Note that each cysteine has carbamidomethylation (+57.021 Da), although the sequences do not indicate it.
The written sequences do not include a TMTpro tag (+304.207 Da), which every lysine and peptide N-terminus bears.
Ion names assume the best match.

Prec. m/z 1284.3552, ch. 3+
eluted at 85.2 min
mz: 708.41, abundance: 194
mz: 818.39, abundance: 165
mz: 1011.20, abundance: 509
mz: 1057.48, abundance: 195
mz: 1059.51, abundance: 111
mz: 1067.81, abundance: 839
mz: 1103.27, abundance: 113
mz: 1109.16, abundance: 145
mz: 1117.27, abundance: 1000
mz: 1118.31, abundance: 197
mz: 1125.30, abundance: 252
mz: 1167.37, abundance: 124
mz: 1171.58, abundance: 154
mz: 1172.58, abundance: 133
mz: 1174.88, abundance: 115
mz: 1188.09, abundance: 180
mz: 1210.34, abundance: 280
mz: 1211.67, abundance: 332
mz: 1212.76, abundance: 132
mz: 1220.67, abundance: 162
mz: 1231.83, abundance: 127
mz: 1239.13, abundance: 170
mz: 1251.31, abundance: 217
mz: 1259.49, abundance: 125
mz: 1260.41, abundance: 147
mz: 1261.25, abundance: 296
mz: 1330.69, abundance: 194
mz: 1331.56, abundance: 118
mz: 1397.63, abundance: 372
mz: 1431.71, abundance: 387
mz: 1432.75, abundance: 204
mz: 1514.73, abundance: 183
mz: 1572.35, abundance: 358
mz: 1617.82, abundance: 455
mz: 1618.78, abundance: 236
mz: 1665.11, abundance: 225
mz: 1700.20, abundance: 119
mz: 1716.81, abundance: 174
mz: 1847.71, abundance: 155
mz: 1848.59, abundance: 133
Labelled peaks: 708.41 (y_4) | 818.39 (b_9(2+)) | 1011.20 (b_13(2+)) | 1057.48 (y_7) | 1067.81 (b_14(2+)) | 1117.27 (b_15(2+)) | 1210.34 (b_16(2+)) | 1211.67 (b_5) | 1212.76 (b_5 isotope) | 1259.49 (y_9) | 1330.69 (y_10) | 1331.56 (y_10 isotope) | 1397.63 (b_20(2+)) | 1431.71 (y_11) | 1432.75 (y_11 isotope) | 1514.73 (b_22(2+)) | 1617.82 (y_12) | 1618.78 (y_12 isotope) | 1665.11 (b_25(2+)) | 1700.20 (b_26(2+)) | 1716.81 (y_13)
Proposed peptide: TMELKPLNVSNNALVWTASDYADGEAK with an M+1 precursor
Conf.: 0.40
Could also be: TMELKPLN(deam)VSNNALVWTASDYADGEAK, probability 0.15; TMELKPLNVSN(deam)NALVWTASDYADGEAK, probability 0.15; TMELKPLNVSNN(deam)ALVWTASDYADGEAK, probability 0.10

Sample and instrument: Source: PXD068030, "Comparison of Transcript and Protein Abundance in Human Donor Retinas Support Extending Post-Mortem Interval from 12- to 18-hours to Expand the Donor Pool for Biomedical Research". This sample is of Homo sapiens origin. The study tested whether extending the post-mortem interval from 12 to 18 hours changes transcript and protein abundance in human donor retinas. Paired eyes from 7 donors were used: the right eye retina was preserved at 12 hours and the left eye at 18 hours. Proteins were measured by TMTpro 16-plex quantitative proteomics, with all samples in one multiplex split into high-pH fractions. Experimental condition: material: retina (macular punch inferior to fovea); mixed in multiplex: post-mortem interval 12 h and 18 h, 7 donors; fraction: high pH fraction 32% acetonitrile. The digesting enzyme was trypsin. Instrument used: Orbitrap Eclipse. Fragmentation used: CID. Fragment m/z values are accurate only to about 0.5.